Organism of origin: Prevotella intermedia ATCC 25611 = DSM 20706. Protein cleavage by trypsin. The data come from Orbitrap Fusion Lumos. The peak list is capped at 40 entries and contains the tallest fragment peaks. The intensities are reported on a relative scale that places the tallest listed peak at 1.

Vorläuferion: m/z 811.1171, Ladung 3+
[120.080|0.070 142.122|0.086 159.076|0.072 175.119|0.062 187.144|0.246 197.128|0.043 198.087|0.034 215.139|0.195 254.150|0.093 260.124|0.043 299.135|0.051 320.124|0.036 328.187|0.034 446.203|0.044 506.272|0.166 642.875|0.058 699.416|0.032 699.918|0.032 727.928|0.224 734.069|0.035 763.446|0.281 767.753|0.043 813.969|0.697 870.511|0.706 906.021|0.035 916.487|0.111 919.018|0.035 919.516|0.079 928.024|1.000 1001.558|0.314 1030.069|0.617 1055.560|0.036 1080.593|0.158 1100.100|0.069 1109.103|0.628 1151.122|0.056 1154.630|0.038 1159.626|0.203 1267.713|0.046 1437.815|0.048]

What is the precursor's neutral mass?
In daltons, 2430.329, from (m/z − 1.00728) × 3.

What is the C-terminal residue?
Arginine (R).

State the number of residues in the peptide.
Residue count: 23.

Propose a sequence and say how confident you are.
ITGTGFDLTAGIIVRPALESPFR - 0.99

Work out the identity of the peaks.
  120.080 immonium F
  159.076 internal TG
  175.119 y1+
  187.144 a2+
  197.128 b2-H2O+
  215.139 b2+
  254.150 b3-H2O+
  260.124 internal TGT
  320.124 internal GFD
  506.272 y4+
  642.875 y11++
  699.416 y12++
  699.918 y12++ iso1
  727.928 y13++
  763.446 y14++
  813.969 y15++
  870.511 y16++
  916.487 y8+
  919.018 y17-H2O++
  919.516 y17-NH3++
  928.024 y17++
  1001.558 y18++
  1030.069 y19++
  1080.593 y20++
  1100.100 y21-H2O++
  1109.103 y21++
  1151.122 y22-NH3++
  1154.630 y10-NH3+
  1159.626 y22++
  1267.713 y11-NH3+
  1437.815 y13-NH3+

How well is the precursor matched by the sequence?
By calculation the m/z is 811.1163, which means an error of +1.0 ppm.

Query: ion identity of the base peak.
The ion at m/z 928.024 is y17++, corresponding to the last 17 residues (DLTAGIIVRPALESPFR), charge 2+.

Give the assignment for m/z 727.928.
What appears at m/z 727.928 is y13++, namely the last 13 residues (GIIVRPALESPFR), charge 2+.

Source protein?
Hemin receptor (CUC04_01895, A0A2G9IER2), residues 274 to 296 (shared; other genes: 5).